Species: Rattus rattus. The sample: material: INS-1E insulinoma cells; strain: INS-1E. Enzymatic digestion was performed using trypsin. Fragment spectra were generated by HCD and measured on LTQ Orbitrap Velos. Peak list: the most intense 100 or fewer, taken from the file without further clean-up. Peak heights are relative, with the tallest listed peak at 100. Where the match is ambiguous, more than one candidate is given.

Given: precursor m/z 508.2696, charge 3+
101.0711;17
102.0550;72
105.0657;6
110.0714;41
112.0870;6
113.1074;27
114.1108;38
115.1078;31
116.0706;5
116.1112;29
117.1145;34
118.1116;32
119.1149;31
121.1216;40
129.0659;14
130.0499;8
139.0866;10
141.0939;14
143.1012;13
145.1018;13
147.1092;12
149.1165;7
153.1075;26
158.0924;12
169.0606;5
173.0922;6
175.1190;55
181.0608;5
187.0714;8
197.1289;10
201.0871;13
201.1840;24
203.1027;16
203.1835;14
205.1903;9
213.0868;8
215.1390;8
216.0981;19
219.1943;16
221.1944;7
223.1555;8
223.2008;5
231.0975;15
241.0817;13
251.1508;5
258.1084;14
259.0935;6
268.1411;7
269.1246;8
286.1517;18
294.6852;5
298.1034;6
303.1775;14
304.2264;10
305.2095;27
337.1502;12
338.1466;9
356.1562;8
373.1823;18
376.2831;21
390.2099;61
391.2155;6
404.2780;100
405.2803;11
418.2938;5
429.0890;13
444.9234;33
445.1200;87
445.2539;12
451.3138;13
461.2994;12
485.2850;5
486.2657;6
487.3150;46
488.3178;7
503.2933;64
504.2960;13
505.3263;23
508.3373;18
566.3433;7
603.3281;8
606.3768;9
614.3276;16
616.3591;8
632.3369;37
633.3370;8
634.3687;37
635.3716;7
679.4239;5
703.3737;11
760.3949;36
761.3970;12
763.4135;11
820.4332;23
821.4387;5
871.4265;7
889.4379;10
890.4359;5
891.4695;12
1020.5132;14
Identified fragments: 175.12 -> y1, 303.18 -> y2, 390.21 -> y3, 503.29 -> y4, 632.34 -> y5, 703.37 -> y6, 760.39 -> y7, 889.44 -> y8, 404.28 -> b1, 505.33 -> b2, 634.37 -> b3, 763.41 -> b4, 820.43 -> b5, 891.47 -> b6, 1020.51 -> b7, 158.09 -> y1-NH3, 286.15 -> y2-NH3, 373.18 -> y3-NH3, 485.29 -> y4-H2O, 486.27 -> y4-NH3, 614.33 -> y5-H2O, 871.43 -> y8-H2O, 487.32 -> b2-H2O, 616.36 -> b3-H2O, 376.28 -> a1, 606.38 -> a3, 129.07 -> int GA, 169.06 -> int EG-H2O, 173.09 -> int AE-CO, 187.07 -> int EG, 201.09 -> int AE, 203.10 -> int TE-CO, 213.09 -> int TE-H2O, 216.10 -> int SQ, 231.10 -> int TE, 241.08 -> int EE-H2O, 258.11 -> int EGA, 259.09 -> int EE, 101.07 -> imm. Q, 102.06 -> imm. E, 112.09 -> imm. R-NH3, 305.21 -> whole tag, 113.11 -> reporter, 114.11 -> reporter, 115.11 -> reporter, 116.11 -> reporter, 117.11 -> reporter, 118.11 -> reporter, 119.11 -> reporter, 121.12 -> reporter, 391.22 -> y3 isotope, 405.28 -> b1 isotope, 488.32 -> b2-H2O isotope, 504.30 -> y4 isotope, 633.34 -> y5 isotope, 635.37 -> b3 isotope, 761.40 -> y7 isotope, 821.44 -> b5 isotope, 890.44 -> y8 isotope
Candidate peptides:
1) [iTRAQ8plex]-VTEEGAELSQR, confident
Molecular formula: C56[13C]7H107N18[15N]O24 | Monoisotopic mass: 1521.7942 Da | Mass error: -4.7 ppm | Explained intensity: 70% | Cleavages seen: 10 of 10 | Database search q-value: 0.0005 | Protein match: A-kinase anchoring protein 9 (Akap9, A0A0G2K548) | Measured neutral mass: 1521.787 Da | Order not shown by the fragments: none